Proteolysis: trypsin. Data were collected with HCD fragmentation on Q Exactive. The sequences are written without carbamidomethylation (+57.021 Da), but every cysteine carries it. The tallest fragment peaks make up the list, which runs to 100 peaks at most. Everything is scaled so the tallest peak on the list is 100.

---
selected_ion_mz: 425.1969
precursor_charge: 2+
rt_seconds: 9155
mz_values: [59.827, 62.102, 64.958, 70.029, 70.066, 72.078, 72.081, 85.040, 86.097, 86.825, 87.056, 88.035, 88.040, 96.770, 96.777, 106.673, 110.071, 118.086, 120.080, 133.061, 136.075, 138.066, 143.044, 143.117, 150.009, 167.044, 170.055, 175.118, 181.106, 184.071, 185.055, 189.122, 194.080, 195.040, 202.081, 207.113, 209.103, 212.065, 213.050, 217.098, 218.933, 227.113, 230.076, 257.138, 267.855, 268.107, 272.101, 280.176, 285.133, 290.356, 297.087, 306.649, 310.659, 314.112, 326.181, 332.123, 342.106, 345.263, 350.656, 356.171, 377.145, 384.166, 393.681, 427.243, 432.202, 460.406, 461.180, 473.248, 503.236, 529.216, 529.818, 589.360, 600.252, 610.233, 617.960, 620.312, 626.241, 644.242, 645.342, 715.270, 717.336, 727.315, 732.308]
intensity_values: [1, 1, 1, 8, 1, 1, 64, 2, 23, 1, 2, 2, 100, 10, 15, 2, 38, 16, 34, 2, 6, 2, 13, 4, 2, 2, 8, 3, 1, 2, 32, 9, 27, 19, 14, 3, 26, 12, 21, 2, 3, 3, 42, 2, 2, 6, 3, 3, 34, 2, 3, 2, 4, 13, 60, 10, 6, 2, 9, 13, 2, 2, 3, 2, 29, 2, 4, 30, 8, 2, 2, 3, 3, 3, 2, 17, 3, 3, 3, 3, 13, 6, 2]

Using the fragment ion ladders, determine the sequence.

The precursor sits at m/z 425.1969 with charge 2+, so the neutral mass is 848.379 Da.

The y series goes from the C-terminus, and its starting value is water plus a proton (19.018):
y1 118.086: +99.068 = V
y2 189.122: +71.036 = A
y3 326.181: +137.059 = H
y4 473.248: +147.067 = F
y5 620.312: +147.064 = F
MH+ exceeds the last y ion by 229.07, corresponding to perhaps D + N (order unknown)

b-ion series, N-terminus onward, starting at 1.007 (a proton):
b2 230.076: +229.069 = perhaps D + N (order unknown)
b3 377.145: +147.069 = F
b ion 732.308: +355.163 = an unresolved gap
Last b -> MH+ - H2O (whole peptide): 99.07 = V

The steps fix [229.069]FFHAV, where a mass stands for residues that they leave open.

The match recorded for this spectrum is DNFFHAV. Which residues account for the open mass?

The gap of 229.069 is DN, calculated 229.070.
Calculated mass 848.382 Da; observed 848.379 Da.

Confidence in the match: 95%
What each peak is: {"y1": 118.086, "y2": 189.122, "y3": 326.181, "y4": 473.248, "y5": 620.312, "y5++": 310.659, "b2": 230.076, "b3": 377.145, "b6": 732.308, "y6-NH3": 717.336, "b2-H2O": 212.065, "b2-NH3": 213.050, "b5-NH3": 644.242, "a1": 88.040, "a2": 202.081, "internal HA-CO": 181.106, "internal HA": 209.103, "internal FH-CO": 257.138, "internal FH": 285.133, "internal FHA": 356.171, "internal FFH": 432.202, "internal FFHA": 503.236, "imm(V)": 72.081, "imm(N)": 87.056, "imm(H)": 110.071, "imm(F)": 120.080}